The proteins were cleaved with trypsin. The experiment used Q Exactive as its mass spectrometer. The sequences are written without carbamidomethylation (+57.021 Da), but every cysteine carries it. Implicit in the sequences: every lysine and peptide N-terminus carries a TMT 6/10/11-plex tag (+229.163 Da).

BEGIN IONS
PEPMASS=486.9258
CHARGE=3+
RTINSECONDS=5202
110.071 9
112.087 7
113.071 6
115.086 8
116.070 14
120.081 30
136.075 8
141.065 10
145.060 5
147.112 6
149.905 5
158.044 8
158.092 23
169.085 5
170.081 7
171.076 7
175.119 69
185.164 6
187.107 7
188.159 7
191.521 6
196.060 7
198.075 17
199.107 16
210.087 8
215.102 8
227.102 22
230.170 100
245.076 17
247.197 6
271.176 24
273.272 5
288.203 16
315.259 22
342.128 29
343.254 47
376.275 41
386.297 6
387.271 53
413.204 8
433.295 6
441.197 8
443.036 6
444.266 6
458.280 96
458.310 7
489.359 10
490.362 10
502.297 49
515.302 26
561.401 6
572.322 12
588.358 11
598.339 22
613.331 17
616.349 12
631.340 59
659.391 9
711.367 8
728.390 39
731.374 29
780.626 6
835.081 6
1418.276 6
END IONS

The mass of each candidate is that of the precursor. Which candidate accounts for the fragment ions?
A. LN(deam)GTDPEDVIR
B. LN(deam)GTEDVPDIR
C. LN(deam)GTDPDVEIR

A, which is LN(deam)GTDPEDVIR. The number of matched b and y ions is 11 for A, 6 for B and 9 for C.

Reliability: 99%
Peak annotations:
imm(R-17)	112.087
y1-17	158.092
y1	175.119
DV-28 internal	187.107
PE-28 internal	199.107
DV internal	215.102
PE internal	227.102
whole tag	230.170
ED internal	245.076
y2-17	271.176
y2	288.203
a1	315.259
DPE internal	342.128
b1	343.254
y3	387.271
y7-18^2+	413.204
PEDV internal	441.197
b2	458.280
y4	502.297
b3	515.302
a4	588.358
b4-18	598.339
y5-18	613.331
b4	616.349
y5	631.340
y6-17	711.367
y6	728.390
b5	731.374